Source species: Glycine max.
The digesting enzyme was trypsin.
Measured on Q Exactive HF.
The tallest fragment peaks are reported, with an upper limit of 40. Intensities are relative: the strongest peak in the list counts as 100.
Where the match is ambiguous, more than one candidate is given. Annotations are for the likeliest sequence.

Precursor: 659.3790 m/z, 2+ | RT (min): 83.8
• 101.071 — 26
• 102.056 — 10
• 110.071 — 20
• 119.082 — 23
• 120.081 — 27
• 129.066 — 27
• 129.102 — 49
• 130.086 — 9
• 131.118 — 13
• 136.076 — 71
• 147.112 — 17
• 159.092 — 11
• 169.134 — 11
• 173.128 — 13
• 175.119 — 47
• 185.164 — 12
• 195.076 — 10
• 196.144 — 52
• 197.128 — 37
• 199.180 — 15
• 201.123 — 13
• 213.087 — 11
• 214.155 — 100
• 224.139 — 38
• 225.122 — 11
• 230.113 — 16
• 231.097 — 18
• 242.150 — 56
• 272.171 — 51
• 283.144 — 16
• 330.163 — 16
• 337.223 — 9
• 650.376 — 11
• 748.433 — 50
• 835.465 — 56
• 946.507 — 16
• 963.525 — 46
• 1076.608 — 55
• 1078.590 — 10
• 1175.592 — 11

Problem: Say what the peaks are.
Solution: 175.119 -> y1, 748.433 -> y6, 835.465 -> y7, 963.525 -> y8, 1076.608 -> y9, 242.150 -> b2, 224.139 -> b2-H2O, 225.122 -> b2-NH3, 337.223 -> b3-H2O, 101.071 -> a1, 214.155 -> a2, 650.376 -> precursor-H2O(2+), 136.076 -> imm(Y)

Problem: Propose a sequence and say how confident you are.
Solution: QIIQSPTYIVR (0.99)

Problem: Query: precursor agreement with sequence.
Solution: The calculated value is m/z 659.3799, and the resulting error is -1.4 ppm.

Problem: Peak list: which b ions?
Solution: b2.